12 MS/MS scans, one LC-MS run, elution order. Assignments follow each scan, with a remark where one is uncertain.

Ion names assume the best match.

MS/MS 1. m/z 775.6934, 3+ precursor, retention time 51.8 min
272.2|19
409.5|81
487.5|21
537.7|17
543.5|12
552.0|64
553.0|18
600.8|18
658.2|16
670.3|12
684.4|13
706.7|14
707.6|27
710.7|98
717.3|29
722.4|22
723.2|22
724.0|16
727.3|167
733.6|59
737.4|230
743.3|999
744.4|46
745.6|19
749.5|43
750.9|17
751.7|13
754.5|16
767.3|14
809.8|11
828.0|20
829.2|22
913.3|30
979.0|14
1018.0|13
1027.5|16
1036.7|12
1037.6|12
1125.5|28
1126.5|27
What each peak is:
mz,ion
913.3,y8+
1125.5,y10+ +PD
409.5,b3++ +(+229.16)-DK(+229.16)D
487.5,b5-H3PO4++
552.0,b6-H3PO4++
722.4,b9-H3PO4++
828.0,b11-H3PO4++
743.3,parent-H3PO4+++
Best candidate: (+229.16)-DK(+229.16)DSS(+79.97)EPDENPATEPR (50%); else (+229.16)-DK(+229.16)DS(+79.97)SEPDENPATEPR (40%)

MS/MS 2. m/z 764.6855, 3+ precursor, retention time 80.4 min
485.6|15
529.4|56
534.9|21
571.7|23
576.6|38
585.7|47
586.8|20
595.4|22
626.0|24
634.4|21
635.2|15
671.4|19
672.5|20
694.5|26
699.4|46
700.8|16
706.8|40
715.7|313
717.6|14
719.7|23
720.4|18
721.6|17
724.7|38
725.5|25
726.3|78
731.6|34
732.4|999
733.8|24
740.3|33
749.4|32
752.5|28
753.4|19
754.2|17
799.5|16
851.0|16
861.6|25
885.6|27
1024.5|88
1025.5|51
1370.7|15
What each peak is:
mz,ion
699.4,y5+
1024.5,y8+ +PEV
715.7,y12-H3PO4++
529.4,b8-H3PO4++
585.7,b9-H3PO4++
626.0,b9-H2O++
634.4,b10-H3PO4++
732.4,parent-H3PO4+++
1025.5,y8+ isotope
Best candidate: (+229.16)-DQFGSSHS(+79.97)LPEVQQHMR (45%); else (+229.16)-DQFGS(+79.97)SHSLPEVQQHMR (25%); else (+229.16)-DQFGSS(+79.97)HSLPEVQQHMR (15%)

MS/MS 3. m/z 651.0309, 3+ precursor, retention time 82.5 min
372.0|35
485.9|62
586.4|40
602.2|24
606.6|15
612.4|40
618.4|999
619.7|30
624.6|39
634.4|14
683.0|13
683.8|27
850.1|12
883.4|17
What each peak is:
mz,ion
586.4,y3+ +PIK(+229.16)
372.0,y4++ +R
485.9,y6++ +LD
683.8,b9++
883.4,b6-H3PO4+
634.4,b9-H3PO4++
683.0,b10-H3PO4++
618.4,parent-H3PO4+++
Best candidate: (+229.16)-QS(+79.97)NIQTLDRPIK(+229.16) (55%); else (+229.16)-QSNIQT(+79.97)LDRPIK(+229.16) (30%)

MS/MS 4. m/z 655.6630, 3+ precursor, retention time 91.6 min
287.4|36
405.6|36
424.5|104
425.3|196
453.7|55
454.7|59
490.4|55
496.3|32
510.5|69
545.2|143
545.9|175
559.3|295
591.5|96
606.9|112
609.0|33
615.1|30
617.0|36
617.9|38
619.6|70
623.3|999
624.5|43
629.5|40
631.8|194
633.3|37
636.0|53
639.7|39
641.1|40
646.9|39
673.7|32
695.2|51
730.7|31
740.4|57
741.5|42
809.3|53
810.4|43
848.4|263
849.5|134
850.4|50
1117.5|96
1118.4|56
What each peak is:
mz,ion
591.5,y4+
848.4,y6+ +PC(+57.02)
424.5,y6++
740.4,b4+
1117.5,b7+ +S(+79.97)PL
559.3,b7++
405.6,b5-H3PO4++
453.7,b6-H3PO4++
510.5,b7-H3PO4++
623.3,parent-H3PO4+++
849.5,y6+ isotope
1118.4,b7+ isotope
Best candidate: (+229.16)-EMLHS(+79.97)PLPC(+57.02)TGGK(+229.16) (99%)
Molecular formula: C76[13C]8H140N19[15N]2O26PS2 | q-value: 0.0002

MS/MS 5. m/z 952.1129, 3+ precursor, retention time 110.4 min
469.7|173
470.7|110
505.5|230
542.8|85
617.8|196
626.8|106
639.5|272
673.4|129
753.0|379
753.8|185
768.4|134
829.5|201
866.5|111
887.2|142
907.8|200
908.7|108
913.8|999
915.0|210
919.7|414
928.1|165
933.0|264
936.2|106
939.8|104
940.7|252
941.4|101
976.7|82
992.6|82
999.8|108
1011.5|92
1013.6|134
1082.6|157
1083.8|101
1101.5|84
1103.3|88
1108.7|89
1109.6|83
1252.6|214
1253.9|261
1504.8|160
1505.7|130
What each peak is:
mz,ion
639.5,y5+
768.4,y6+ +E
1011.5,y9+ +ATA
1082.6,y10+ +A
1504.8,y14+
753.0,y14++
673.4,b5+
469.7,b7++ +HQ
505.5,b8++ +A
829.5,b14++
887.2,b15++ +D
1108.7,b20++
992.6,b8-NH3+
1252.6,b11-H3PO4+
919.7,parent-H3PO4+++
1505.7,y14+ isotope
Best candidate: (+229.16)-ETAAAHQASSS(+79.97)PPIDAATAEPYGFR (60%); else (+229.16)-ETAAAHQASS(+79.97)SPPIDAATAEPYGFR (15%); else (+229.16)-ETAAAHQAS(+79.97)SSPPIDAATAEPYGFR (15%)

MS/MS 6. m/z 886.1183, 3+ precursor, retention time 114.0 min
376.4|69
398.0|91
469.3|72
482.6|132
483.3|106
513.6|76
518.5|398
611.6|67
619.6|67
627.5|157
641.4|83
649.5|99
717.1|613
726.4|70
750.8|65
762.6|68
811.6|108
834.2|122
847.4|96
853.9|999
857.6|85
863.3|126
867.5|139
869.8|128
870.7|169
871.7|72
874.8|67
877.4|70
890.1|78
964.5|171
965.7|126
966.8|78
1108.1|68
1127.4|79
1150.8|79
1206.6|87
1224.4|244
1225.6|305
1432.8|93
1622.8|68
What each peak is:
mz,ion
376.4,y1+ +K(+229.16)
867.5,y6+
964.5,y7+ +P
482.6,y7++
518.5,y8++ +A
611.6,y10++ +AD
1432.8,y13+ +PGG
717.1,y13++
811.6,b14++
627.5,b4-H2O+
726.4,b5-H2O+
1206.6,b9-H2O+
762.6,b14-H3PO4++
874.8,b17-H3PO4++
853.9,parent-H3PO4+++
Best candidate: (+229.16)-TVNTVES(+79.97)LAPGGADAPGPAEHK(+229.16) (45%); else (+229.16)-TVNT(+79.97)VESLAPGGADAPGPAEHK(+229.16) (30%); else (+229.16)-T(+79.97)VNTVESLAPGGADAPGPAEHK(+229.16) (15%)

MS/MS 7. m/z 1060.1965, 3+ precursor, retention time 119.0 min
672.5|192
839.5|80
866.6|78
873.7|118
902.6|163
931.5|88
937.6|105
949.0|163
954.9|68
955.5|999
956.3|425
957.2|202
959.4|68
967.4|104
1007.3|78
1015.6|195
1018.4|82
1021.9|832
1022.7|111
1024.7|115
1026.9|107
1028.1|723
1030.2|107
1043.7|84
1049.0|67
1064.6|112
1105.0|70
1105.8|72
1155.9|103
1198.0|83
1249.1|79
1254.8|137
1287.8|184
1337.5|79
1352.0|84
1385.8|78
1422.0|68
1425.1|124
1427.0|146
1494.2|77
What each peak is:
mz,ion
1198.0,y19++
1425.1,y23++
672.5,b4+
954.9,b14++
1155.9,b17++ +C(+57.02)LQ
1105.0,y18-H3PO4++
1385.8,b21-H2O++
Best candidate: (+229.16)-TPEDISTPPEGTK(+229.16)PC(+57.02)LQT(+79.97)PVTSER (30%); else (+229.16)-TPEDIST(+79.97)PPEGTK(+229.16)PC(+57.02)LQTPVTSER (20%); else (+229.16)-TPEDISTPPEGTK(+229.16)PC(+57.02)LQTPVTS(+79.97)ER (15%); else (+229.16)-TPEDISTPPEGTK(+229.16)PC(+57.02)LQTPVT(+79.97)SER (10%)

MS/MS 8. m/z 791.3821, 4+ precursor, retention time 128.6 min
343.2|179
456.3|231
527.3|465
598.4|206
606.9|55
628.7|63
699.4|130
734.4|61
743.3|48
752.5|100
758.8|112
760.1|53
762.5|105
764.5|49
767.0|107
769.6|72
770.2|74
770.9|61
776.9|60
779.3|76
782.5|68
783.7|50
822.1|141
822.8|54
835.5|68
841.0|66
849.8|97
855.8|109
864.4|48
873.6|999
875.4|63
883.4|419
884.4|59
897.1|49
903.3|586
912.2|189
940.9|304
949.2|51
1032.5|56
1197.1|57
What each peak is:
mz,ion
343.2,y3+ +PAR
456.3,y4+ +L
527.3,y5+ +A
598.4,y6+ +A
699.4,y7+ +T
835.5,b5+
883.4,b11++
912.2,b12++ +G
1032.5,b15++ +PGS
1197.1,b18++ +EEA
752.5,y8-H2O+
Best candidate: (+229.16)-AFY(+79.97)GSEEDEAK(+229.16)GPGSEEAATAALPAR (45%); else (+229.16)-AFYGS(+79.97)EEDEAK(+229.16)GPGSEEAATAALPAR (35%); else (+229.16)-AFYGSEEDEAK(+229.16)GPGS(+79.97)EEAATAALPAR (10%)

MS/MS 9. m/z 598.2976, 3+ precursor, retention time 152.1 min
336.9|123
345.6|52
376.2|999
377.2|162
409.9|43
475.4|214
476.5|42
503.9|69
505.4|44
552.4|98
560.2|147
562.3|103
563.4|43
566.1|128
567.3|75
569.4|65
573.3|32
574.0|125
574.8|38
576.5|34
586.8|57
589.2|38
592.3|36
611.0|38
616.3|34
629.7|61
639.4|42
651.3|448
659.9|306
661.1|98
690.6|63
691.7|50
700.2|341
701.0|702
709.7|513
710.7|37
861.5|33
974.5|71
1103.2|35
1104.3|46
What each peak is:
mz,ion
376.2,y1+ +K(+229.16)
475.4,y2+ +V
562.3,y3+ +S
690.6,y4+ +Q
861.5,b5+
974.5,b6+ +L
552.4,b7++ +E
616.3,b8++ +Q
659.9,b9++ +S
709.7,b10++ +V
611.0,b9-H3PO4++
700.2,b10-H2O++
566.1,parent-H3PO4+++
377.2,y1+ isotope
476.5,y2+ isotope
563.4,y3+ isotope
Best candidate: (+229.16)-SDFS(+79.97)DLEQSVK(+229.16) (95%)
Molecular formula: C69[13C]8H124N15[15N]2O29P

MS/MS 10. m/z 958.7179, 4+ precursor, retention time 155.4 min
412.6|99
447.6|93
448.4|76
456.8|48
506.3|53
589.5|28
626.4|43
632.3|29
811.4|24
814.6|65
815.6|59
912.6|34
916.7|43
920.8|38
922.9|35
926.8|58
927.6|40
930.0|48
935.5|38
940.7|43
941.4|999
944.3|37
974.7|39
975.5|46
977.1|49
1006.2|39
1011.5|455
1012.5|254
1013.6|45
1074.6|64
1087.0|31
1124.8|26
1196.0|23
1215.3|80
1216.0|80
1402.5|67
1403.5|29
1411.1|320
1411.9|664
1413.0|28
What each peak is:
mz,ion
589.5,y5+
814.6,y7+ +PQ
1074.6,y16++
1215.3,y19++ +PPS
1411.1,y22++ +PNT(+79.97)
941.4,y22+++
626.4,b4+
912.6,b7+ +QSA
1011.5,b8+ +V
412.6,b6-H2O++
1012.5,b8+ isotope
Best candidate: (+229.16)-SPPDQSAVPNT(+79.97)PPST(+79.97)PVK(+229.16)LEEDLPQEPTSR (55%); else (+229.16)-SPPDQSAVPNT(+79.97)PPS(+79.97)TPVK(+229.16)LEEDLPQEPTSR (15%); else (+229.16)-SPPDQSAVPNT(+79.97)PPSTPVK(+229.16)LEEDLPQEPTS(+79.97)R (10%); else (+229.16)-SPPDQSAVPNTPPS(+79.97)T(+79.97)PVK(+229.16)LEEDLPQEPTSR (5%)

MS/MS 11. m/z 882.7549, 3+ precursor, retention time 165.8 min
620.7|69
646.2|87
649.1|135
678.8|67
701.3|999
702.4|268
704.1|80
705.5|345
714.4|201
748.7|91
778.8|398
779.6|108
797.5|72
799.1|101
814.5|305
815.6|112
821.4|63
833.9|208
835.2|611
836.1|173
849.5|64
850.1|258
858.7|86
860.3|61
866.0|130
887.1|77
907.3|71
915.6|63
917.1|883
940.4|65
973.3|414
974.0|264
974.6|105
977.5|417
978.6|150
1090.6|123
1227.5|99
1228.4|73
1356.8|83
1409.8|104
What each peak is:
mz,ion
701.3,y6+
814.5,y7+ +I
977.5,y8+ +Y
1090.6,y9+ +I
860.3,b6+
1227.5,b9+ +S(+79.97)AE
778.8,b12++ +SIE
835.2,b13++ +I
917.1,b14++ +Y
974.0,b15++ +I
797.5,y7-NH3+
705.5,b11-H2O++
714.4,b5-NH3+ or b11++
850.1,parent-H3PO4+++
702.4,y6+ isotope
815.6,y7+ isotope
978.6,y8+ isotope
1228.4,b9+ isotope
Best candidate: (+229.16)-QNSATES(+79.97)AESIEIYIPEAQTR (35%); else (+229.16)-QNS(+79.97)ATESAESIEIYIPEAQTR (25%); else (+229.16)-QNSATESAES(+79.97)IEIYIPEAQTR (15%); else (+229.16)-QNSAT(+79.97)ESAESIEIYIPEAQTR (10%)

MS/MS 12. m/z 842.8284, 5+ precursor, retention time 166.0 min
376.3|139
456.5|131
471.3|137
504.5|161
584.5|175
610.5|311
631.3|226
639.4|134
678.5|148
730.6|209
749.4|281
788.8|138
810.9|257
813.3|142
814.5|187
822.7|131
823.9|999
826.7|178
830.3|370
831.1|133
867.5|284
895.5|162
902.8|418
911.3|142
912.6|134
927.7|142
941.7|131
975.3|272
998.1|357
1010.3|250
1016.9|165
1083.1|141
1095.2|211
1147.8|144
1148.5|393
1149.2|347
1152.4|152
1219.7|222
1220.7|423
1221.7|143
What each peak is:
mz,ion
631.3,y5+
730.6,y6+ +V
867.5,y7+ +H
1219.7,y11+
610.5,y11++
813.3,b5+
912.6,b6+ +V
1147.8,b17++
998.1,b21+++
Best candidate: (+229.16)-GSYM(+15.99)EVEDNRS(+79.97)QVETEDLILK(+229.16)PGVVHVIDIDR (65%); else (+229.16)-GSYM(+15.99)EVEDNRSQVET(+79.97)EDLILK(+229.16)PGVVHVIDIDR (15%)

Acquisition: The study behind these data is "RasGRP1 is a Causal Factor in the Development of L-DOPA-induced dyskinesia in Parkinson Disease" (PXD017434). The sample material stems from Mus musculus. Sample conditions: material: striatum; treatment: L-DOPA; extract: phosphopeptide enrichment (Fe-NTA). Proteins were digested with trypsin. MS/MS on Orbitrap Fusion, fragmentation by CID. Fragment m/z values are accurate only to about 0.5.